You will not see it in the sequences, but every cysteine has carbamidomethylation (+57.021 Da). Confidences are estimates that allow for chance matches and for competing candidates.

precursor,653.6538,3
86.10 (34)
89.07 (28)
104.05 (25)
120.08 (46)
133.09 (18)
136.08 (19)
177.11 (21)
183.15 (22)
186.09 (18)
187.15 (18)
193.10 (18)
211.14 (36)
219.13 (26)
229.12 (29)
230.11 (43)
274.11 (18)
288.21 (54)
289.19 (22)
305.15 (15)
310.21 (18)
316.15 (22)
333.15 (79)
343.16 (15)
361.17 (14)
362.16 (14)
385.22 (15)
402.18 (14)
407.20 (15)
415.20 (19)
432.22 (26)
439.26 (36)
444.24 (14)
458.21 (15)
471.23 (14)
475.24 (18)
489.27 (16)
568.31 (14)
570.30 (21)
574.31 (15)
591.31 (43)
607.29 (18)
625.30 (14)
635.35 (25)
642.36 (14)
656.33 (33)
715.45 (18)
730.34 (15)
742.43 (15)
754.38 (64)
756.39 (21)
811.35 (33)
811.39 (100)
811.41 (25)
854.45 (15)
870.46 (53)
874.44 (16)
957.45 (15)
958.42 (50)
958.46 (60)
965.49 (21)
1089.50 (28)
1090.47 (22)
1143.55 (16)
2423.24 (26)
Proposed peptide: NAFVPLVEMFGYSTDLR (99%)
Modifications: none
Precursor error: -10.8 ppm
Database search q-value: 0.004
Neutral mass: 1957.940 Da
Termini: one end was not made by the enzyme
Stretches of unproven order: N1-A2, P5-L6, V7-E8, S13-D15, L16-R17
Peak labels: 288.21 is y2, 591.31 is y5, 754.38 is y6, 811.39 is y7, 958.46 is y8, 1089.50 is y9, 186.09 is b2, 333.15 is b3, 432.22 is b4, 642.36 is b6, 870.46 is b8, 385.22 is y3-H2O, 471.23 is y8-NH3(2+), 415.20 is b4-NH3, 183.15 is int(PL-CO), 211.14 is int(PL), 229.12 is int(VE), 104.05 is imm. M, 120.08 is imm. F, 136.08 is imm. Y

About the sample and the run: Conditions of this sample: organism: Helicobacter pylori. The enzyme used for digestion was trypsin.